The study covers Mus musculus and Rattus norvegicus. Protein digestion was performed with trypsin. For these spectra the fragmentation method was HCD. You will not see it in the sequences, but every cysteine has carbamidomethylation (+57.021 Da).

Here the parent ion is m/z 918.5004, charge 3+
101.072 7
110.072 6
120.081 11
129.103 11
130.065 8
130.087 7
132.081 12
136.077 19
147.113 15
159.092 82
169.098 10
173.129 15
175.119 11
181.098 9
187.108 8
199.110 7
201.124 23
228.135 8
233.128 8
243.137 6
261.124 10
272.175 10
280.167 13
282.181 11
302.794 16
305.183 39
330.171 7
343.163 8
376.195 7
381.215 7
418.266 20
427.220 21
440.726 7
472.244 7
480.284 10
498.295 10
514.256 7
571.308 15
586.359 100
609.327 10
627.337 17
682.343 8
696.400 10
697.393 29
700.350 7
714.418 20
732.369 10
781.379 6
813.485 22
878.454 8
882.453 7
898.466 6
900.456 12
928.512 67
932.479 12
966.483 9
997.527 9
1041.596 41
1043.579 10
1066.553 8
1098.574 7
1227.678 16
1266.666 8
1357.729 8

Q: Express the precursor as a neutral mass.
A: Neutral mass: 2752.479 Da; formula: (m/z − 1.00728) × 3.

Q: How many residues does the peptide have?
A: 26 residues in total.

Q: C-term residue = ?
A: K (lysine).

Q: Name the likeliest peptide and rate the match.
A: LSPTVEPSSTVVSLEWIDVQPAIGTK, secure

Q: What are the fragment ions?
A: {"immonium Q": 101.072, "y1-H2O": 129.103, "y1-NH3": 130.087, "y1": 147.113, "immonium W": 159.092, "internal PA": 169.098, "a2": 173.129, "internal PT-H2O": 181.098, "internal VS": 187.108, "internal PT": 199.110, "b2": 201.124, "internal VQ": 228.135, "internal LE": 243.137, "b3-H2O": 280.167, "internal PAI": 282.181, "y3": 305.183, "internal DVQ": 343.163, "b4-H2O": 381.215, "y4": 418.266, "internal PTVE": 427.220, "internal PSSTV": 472.244, "b5-H2O": 480.284, "b5": 498.295, "internal PSSTVV": 571.308, "y6": 586.359, "b6-H2O": 609.327, "b6": 627.337, "y7-H2O": 696.400, "y7-NH3": 697.393, "y7": 714.418, "y8": 813.485, "y9": 928.512, "y10": 1041.596, "b11": 1098.574, "y11": 1227.678, "b13-H2O": 1266.666}

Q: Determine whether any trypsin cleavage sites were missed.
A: No missed cleavages.